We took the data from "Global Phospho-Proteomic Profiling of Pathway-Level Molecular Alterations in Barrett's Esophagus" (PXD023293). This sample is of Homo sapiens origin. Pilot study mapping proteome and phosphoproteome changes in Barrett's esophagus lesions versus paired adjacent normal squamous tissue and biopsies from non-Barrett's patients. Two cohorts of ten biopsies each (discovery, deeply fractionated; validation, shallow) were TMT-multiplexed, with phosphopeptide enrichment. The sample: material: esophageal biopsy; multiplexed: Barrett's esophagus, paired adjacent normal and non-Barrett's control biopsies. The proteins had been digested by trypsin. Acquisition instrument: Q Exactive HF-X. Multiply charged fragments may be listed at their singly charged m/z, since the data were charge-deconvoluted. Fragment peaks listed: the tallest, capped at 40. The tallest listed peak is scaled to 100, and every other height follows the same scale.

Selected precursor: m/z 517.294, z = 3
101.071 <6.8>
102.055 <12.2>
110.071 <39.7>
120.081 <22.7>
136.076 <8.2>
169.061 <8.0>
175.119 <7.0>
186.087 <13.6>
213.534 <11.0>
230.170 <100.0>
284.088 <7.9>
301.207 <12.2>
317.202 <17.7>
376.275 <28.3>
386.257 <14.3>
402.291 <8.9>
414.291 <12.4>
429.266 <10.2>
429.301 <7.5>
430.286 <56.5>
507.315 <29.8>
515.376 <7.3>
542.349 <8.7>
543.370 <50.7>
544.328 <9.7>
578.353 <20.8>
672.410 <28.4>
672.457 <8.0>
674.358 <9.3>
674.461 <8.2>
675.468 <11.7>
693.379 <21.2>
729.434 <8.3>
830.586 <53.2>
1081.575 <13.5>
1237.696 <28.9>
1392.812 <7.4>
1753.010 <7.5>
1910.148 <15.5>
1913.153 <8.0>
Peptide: [TMT6plex]-SLLEGQDAK[TMT6plex]M
P(correct): 99%
Chemical formula: C61[13C]8H118N14[15N]2O21S; Monoisotopic mass: 1548.8587 Da; Matched intensity: 50%; Bond coverage: 8 of 9; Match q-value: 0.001; Termini: one end was not made by the enzyme
Annotation:
y2 +K[TMT6plex]M 507.315
y3 +A 578.353
y4 +D 693.379
b1 +[TMT6plex]-S 317.202
b2 +L 430.286
b3 +L 543.370
b4 +E 672.410
b5 +G 729.434
a2 402.291
a3 515.376
internal-DAK[TMT6plex] 544.328
immonium Q 101.071
immonium E 102.055
intact tag 230.170